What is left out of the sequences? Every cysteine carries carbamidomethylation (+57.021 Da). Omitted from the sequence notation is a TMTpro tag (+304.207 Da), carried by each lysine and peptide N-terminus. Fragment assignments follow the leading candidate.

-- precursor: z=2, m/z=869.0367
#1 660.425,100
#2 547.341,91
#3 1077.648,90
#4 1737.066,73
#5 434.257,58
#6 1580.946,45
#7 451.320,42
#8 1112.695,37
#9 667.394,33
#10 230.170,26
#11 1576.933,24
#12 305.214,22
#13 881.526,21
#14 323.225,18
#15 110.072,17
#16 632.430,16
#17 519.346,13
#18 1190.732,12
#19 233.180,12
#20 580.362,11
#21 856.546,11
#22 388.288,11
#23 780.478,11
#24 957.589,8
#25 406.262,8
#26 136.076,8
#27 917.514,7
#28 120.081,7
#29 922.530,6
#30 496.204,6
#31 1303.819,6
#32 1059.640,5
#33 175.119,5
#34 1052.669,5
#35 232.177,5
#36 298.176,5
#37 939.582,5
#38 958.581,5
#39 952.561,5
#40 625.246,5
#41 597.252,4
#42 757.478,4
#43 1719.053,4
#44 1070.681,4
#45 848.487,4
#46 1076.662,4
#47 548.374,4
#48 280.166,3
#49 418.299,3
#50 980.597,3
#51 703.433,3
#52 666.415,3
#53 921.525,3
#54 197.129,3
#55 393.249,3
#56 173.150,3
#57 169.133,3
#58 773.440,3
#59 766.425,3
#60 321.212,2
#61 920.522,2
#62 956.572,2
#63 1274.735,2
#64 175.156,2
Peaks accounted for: 169.133 -> internal PV-CO, 197.129 -> internal PV, 280.166 -> internal PVT-H2O, 298.176 -> internal PVT, 305.214 -> whole tag, 406.262 -> a1, 434.257 -> b1, 451.320 -> y1, 519.346 -> a2, 547.341 -> b2, 580.362 -> y2, 632.430 -> a3, 660.425 -> b3, 667.394 -> y3, 757.478 -> b4, 780.478 -> y4, 856.546 -> b5, 881.526 -> y5, 939.582 -> b6-H2O, 957.589 -> b6, 980.597 -> y6, 1052.669 -> b7-H2O, 1059.640 -> y7-H2O, 1070.681 -> b7, 1077.648 -> y7, 1190.732 -> y8, 1303.819 -> y9, 1737.066 -> parent
Peptide call: EIIPVTISQ(+0.98)K (confident, 99%)
Modifications: deamidation on Q9
Calculated mass: 1736.0581 Da
Mass error: +0.4 ppm
Share of listed intensity explained: 69%
Bonds covered: 9 of 9
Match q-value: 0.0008
Taxon: Python bivittatus
Neutral mass: 1736.059 Da
Order not shown by the fragments: none

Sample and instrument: Biological source: Python bivittatus. Experimental condition: material: heart ventricle tissue; mixed: pooled feeding timepoints (TMT multiplex). The protease used was trypsin. The peptides were measured on Q Exactive HF-X. Note that fragments of known charge are reported as if singly charged.